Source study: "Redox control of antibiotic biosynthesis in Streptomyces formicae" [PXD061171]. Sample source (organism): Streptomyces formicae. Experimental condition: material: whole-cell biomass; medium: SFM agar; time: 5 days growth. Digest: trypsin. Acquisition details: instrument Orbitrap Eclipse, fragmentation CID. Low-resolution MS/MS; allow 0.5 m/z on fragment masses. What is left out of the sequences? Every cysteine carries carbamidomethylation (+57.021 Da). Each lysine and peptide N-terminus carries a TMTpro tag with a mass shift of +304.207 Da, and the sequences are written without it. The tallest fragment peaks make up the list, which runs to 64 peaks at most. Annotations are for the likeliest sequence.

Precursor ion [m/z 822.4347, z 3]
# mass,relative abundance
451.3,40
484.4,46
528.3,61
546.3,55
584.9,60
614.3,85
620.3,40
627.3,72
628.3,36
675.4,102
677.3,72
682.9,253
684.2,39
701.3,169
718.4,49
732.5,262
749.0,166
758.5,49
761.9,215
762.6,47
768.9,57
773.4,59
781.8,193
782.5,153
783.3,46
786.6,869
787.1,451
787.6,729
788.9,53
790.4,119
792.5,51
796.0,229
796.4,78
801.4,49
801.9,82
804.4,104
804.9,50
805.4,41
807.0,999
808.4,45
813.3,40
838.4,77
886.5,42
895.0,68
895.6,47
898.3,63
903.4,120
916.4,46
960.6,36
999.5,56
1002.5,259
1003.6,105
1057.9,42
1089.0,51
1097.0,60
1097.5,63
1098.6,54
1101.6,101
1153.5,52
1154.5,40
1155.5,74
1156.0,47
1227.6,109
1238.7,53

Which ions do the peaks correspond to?
ion	m/z
y4	546.3
y5 +M	677.3
y6 +L	790.4
y7 +I	903.4
y8 +V	1002.5
y9 +V	1101.6
y10 +H	1238.7
b10	1227.6
b10 2+	614.3
b11 2+ +H	682.9
b12 2+ +V	732.5
b13 2+ +V	781.8
b15 2+ +IL	895.0
b16 2+ +M	960.6
b18 2+ +QE	1089.0
y11-H2O 2+ or y19 3+	675.4
y8 13C	1003.6

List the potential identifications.
HGGGGLDSIEHVVILMQENR (confidence 99%)

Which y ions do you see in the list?
y4, y5, y6, y7, y8, y9 and y10.

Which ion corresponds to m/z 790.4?
It is y6 at m/z 790.4: the last 6 residues (LMQENR), charge 1+.